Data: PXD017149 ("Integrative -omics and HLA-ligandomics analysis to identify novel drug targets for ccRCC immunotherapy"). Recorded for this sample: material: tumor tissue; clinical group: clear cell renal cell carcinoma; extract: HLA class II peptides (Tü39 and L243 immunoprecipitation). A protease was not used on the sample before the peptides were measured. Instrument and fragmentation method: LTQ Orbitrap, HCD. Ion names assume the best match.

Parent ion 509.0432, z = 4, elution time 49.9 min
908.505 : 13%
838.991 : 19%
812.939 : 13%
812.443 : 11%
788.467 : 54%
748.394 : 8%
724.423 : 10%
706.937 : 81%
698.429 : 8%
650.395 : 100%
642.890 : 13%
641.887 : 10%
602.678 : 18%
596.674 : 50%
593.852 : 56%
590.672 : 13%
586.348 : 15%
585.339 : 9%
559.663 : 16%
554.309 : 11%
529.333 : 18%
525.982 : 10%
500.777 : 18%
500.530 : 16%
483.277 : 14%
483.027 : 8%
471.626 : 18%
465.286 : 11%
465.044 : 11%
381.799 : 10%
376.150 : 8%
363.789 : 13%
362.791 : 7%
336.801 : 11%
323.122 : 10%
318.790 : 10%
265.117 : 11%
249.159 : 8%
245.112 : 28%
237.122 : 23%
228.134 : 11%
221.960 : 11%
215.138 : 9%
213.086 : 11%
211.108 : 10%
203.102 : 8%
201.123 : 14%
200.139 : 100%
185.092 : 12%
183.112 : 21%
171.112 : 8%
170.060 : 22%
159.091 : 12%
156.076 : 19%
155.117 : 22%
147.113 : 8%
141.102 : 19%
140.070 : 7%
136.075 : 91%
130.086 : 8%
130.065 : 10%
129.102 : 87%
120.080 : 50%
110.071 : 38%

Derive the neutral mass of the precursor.
Subtract 1.00728 from the m/z and multiply the result by 4: 2032.144 Da.

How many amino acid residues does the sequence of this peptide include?
17 amino acid residues.

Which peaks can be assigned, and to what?
147.113 y1 +K
465.286 y8^2
529.333 y9^2 +K
593.852 y10^2 +E
650.395 y11^2 +L
706.937 y12^2 +L
471.626 y12^3
788.467 y13^2 +Y
525.982 y13^3
838.991 y14^2 +T
559.663 y14^3
602.678 y15^3 +E
228.134 b2 +NI
908.505 b15^2
129.102 y1-H2O
130.086 y1-NH3
201.123 y2-NH3
585.339 y10-NH3^2
641.887 y11-NH3^2
698.429 y12-NH3^2
211.108 b2-NH3
200.139 a2
237.122 internal-TY-CO
265.117 internal-TY
136.075 immonium Y

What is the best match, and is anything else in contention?
NIETYLLEKSRAIRQAK
Match confidence: near certain, 99%
Could also be: none

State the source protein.
Myosin-14 (MYH14, Q7Z406), residues 280 to 296 (not unique: other genes encoding it, 1).

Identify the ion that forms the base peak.
The peak at m/z 650.395 is y11^2: the last 11 residues (LEKSRAIRQAK), charge 2+.